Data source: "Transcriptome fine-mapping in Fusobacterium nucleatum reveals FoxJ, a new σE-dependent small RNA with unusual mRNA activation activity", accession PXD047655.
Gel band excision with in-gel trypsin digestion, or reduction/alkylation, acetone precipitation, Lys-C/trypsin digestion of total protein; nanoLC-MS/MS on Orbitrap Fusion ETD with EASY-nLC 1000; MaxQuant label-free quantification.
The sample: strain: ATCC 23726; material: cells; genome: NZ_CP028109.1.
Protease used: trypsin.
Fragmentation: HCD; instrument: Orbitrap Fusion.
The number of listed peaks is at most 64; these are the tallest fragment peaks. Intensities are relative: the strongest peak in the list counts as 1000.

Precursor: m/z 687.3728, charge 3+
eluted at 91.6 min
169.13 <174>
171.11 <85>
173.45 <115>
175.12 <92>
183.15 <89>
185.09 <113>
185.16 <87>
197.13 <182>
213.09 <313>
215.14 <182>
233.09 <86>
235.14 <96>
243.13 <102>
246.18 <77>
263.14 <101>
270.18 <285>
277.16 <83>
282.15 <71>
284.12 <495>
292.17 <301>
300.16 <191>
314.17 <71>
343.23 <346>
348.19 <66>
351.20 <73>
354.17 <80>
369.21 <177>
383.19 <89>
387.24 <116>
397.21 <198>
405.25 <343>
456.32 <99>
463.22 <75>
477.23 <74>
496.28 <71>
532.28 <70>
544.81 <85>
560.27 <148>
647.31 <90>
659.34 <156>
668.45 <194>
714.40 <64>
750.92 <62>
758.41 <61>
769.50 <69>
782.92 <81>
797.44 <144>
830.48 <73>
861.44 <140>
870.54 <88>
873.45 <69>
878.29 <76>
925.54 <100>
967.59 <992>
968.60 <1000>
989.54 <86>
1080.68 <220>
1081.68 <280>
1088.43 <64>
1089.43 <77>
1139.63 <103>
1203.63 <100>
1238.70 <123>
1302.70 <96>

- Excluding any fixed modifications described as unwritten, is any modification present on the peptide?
  Yes, modified as follows: oxidation on M12.

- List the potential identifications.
  VPDAIYVVDVKM(ox)EELPVK
Certainty: very strong, 99%

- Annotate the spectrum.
  y2 246.18; y3 343.23; y4 456.32; y6 714.40; y7 861.44; y8 989.54; y9 2+ 544.81; y10 1203.63; y11 1302.70; y13 2+ 782.92; b2 197.13; b4 383.19; b5 496.28; b6 659.34; b7 758.41; y7-CH4SO 797.44; y8-CH4SO 925.54; y10-CH4SO 1139.63; y11-CH4SO 1238.70; y13-CH4SO 2+ 750.92; a2 169.13

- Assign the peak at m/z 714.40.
  m/z 714.40 is labelled y6, which refers to the last 6 residues (EELPVK), charge 1+.